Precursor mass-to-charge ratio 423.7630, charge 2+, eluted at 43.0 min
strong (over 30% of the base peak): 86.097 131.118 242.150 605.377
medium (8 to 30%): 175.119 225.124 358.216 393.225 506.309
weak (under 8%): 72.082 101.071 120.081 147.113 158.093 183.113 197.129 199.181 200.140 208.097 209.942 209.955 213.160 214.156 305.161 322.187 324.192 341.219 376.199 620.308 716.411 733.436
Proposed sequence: LQVLAFR
Assignment confidence: firm
Other contenders: none
Formula: C40H67N11O9
Monoisotopic mass: 845.5123 Da
Error: -1.0 ppm
Matched intensity: 82%
Cleavages seen: 6 of 6
Measured neutral mass: 845.511 Da
Order not shown by the fragments: none
What each peak is: 72.082 (imm(V)), 86.097 (imm(L/I)), 101.071 (imm(Q)), 120.081 (imm(F)), 158.093 (y1-NH3), 175.119 (y1), 213.160 (VL internal), 214.156 (a2), 225.124 (b2-NH3), 242.150 (b2), 305.161 (y2-NH3), 322.187 (y2), 324.192 (b3-NH3), 341.219 (b3), 376.199 (y3-NH3), 393.225 (y3), 506.309 (y4), 605.377 (y5), 716.411 (y6-NH3), 733.436 (y6)

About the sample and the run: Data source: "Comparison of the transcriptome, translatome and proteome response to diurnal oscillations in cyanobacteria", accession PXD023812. The sample was prepared from Synechocystis sp. PCC 6803 substr. GT-I. Sample conditions: strain: PCC 6803 substrain GT-I; material: cells; medium: BG-11; setting: turbidostat photobioreactor, artificial day-night light regime, 7% CO2. The proteins underwent trypsin digestion. Mass spectrometer Q Exactive HF, fragmentation HCD.